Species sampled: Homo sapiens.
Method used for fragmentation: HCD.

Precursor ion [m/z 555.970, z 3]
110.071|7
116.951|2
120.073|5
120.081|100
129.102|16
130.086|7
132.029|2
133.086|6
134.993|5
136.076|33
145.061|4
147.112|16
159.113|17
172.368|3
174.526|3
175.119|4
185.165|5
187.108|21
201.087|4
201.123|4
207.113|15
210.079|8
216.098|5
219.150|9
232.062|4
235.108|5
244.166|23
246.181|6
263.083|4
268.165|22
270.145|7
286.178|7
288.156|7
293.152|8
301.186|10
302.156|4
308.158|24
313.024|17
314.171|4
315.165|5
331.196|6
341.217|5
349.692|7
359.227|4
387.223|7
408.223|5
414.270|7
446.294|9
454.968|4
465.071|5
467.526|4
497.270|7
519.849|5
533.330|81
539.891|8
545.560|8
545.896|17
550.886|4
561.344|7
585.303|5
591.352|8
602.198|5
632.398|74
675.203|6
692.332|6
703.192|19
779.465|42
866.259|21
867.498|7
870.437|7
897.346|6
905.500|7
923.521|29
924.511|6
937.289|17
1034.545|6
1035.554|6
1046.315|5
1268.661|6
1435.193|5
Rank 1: VSVLSGAEGSFVSSLVK - 90%
Bond coverage: 9 of 16; Source protein: Regenerating islet-derived protein 3-alpha (REG3A, Q06141); Protein positions: 77-93; Taxon: Homo sapiens
Annotation: imm(F) (120.081) | y5+ (533.330) | y6+ (632.398) | y7+ (779.465) | y9+ (923.521) | b3-H2O+ (268.165) | b2+ (187.108) | a2+ (159.113) | y1+ (147.112) | y1-H2O+ (129.102) | internal-SF-CO (207.113) | y4+ (446.294) | internal-SVLS (387.223) | y1-NH3+ (130.086) | internal-SSL (288.156) | internal-SSL-H2O (270.145) | b3+ (286.178) | y10-H2O+ iso1 (1035.554) | y2+ (246.181) | y10-H2O+ (1034.545) | internal-SF (235.108) | internal-SGA (216.098) | internal-SG (145.061) | internal-LS (201.123) | internal-AE (201.087)